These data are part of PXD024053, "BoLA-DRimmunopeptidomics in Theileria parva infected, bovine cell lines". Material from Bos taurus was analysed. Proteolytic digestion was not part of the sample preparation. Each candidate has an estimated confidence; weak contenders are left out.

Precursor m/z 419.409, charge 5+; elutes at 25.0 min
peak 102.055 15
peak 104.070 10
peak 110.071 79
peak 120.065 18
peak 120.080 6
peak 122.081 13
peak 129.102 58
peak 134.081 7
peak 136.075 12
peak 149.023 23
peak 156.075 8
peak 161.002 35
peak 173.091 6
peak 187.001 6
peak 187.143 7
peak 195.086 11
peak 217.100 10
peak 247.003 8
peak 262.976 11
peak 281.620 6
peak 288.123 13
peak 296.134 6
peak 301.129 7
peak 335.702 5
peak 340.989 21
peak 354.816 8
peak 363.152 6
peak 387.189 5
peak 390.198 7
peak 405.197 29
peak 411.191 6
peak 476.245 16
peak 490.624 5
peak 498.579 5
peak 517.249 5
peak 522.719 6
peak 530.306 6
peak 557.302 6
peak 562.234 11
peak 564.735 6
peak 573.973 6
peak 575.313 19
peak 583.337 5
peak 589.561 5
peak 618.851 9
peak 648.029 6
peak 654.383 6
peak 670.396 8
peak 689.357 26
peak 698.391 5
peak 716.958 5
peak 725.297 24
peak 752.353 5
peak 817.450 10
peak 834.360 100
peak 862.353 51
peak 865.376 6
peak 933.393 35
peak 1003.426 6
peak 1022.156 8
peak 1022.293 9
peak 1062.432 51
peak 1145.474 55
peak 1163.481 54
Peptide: HGTHEYHAETIKNVREAT, very strong
Calculated monoisotopic mass: 2092.0086 Da
Share of listed intensity explained: 63%
Cleavages seen: 14 of 17
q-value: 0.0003
Assigned peaks: 120.065: y1, 476.245: y4, 575.313: y5, 689.357: y6, 817.450: y7, 195.086: b2, 296.134: b3, 217.100: b4^2+, 562.234: b5, 281.620: b5^2+, 725.297: b6, 363.152: b6^2+, 862.353: b7, 288.123: b7^3+, 933.393: b8, 1062.432: b9, 354.816: b9^3+, 1163.481: b10, 102.055: y1-H2O, 173.091: y2-H2O, 557.302: y5-H2O, 522.719: b9-H2O^2+, 1145.474: b10-H2O, 834.360: a7, 301.129: internal-YH, 110.071: Imm-H, 136.075: Imm-Y